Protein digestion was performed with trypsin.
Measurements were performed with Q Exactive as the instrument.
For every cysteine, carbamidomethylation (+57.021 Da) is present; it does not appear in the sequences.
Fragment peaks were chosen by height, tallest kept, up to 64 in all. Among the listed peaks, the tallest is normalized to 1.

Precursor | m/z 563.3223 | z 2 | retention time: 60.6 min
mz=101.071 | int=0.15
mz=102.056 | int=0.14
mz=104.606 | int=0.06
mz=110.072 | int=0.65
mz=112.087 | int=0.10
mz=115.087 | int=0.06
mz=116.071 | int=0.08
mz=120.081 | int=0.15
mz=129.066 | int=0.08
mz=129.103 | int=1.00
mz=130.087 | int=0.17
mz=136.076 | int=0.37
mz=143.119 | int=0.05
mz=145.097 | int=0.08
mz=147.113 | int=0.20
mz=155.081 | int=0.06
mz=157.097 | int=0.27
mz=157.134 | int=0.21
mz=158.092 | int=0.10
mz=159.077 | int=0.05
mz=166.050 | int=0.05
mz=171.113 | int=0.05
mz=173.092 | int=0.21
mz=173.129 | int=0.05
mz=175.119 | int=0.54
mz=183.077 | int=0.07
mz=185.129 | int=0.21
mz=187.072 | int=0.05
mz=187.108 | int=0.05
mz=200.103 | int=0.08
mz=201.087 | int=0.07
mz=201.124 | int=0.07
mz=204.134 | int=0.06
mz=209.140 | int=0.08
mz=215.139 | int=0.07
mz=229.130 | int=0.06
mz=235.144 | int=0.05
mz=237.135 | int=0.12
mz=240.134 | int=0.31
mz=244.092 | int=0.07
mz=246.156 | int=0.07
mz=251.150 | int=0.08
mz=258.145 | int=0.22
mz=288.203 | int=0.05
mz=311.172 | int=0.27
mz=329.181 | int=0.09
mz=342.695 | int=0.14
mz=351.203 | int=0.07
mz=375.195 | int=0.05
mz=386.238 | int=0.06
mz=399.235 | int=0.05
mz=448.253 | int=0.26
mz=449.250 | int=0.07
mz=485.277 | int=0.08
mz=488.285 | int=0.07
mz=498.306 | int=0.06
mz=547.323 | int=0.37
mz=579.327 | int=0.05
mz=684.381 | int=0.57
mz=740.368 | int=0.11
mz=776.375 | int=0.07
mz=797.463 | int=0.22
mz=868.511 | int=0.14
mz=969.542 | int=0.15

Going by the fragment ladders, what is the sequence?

The neutral mass calculated from the precursor m/z 563.3223 and charge 2+ is 1124.630 Da.

y series (read from the C-terminus; start 19.018, water plus a proton):
y1 175.119: +156.101 = R
y2 246.156: +71.037 = A
y4 448.253: +202.097 = a gap, perhaps A + M, or T + T
y5 547.323: +99.070 = V
y6 684.381: +137.058 = H
y7 797.463: +113.082 = L/I
y8 868.511: +71.048 = A
y9 969.542: +101.031 = T
Remainder from the last y ion to MH+: 156.10 = a gap, perhaps R, or G + V

b ions read from the N-terminal end; the starting point is a proton (1.007):
b ion 157.097: +156.090 = a gap, perhaps R, or G + V
b ion 258.145: +101.048 = T
b ion 329.181: +71.036 = A
b ion 579.327: +250.146 = a gap, perhaps H + L/I

These steps get as far as <156.090>TALHV<202.097>AR, leaving the gaps open. Each L may be isoleucine.

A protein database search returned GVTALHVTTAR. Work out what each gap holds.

156.090 = GV (calculated 156.090)
202.097 = TT (calculated 202.095)
The peptide's calculated mass is 1124.630 Da.

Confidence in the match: 0.99
Ion assignments: [(129.103, "a2"), (110.072, "immonium H"), (684.381, "y6"), (175.119, "y1"), (547.323, "y5"), (240.134, "b3-H2O"), (311.172, "b4-H2O"), (157.097, "b2"), (448.253, "y4"), (258.145, "b3"), (797.463, "y7"), (157.134, "internal AL-CO"), (173.092, "internal TA"), (185.129, "internal AL"), (969.542, "y9"), (342.695, "y6^2"), (868.511, "y8"), (237.135, "internal HV"), (158.092, "y1-NH3"), (112.087, "immonium R-NH3"), (329.181, "b4"), (485.277, "y9^2"), (209.140, "internal HV-CO"), (145.097, "internal TA-CO"), (251.150, "internal LH"), (201.124, "internal VT"), (246.156, "y2"), (155.081, "internal TA-H2O"), (229.130, "y2-NH3"), (579.327, "b6"), (173.129, "internal VT-CO"), (399.235, "y7^2")]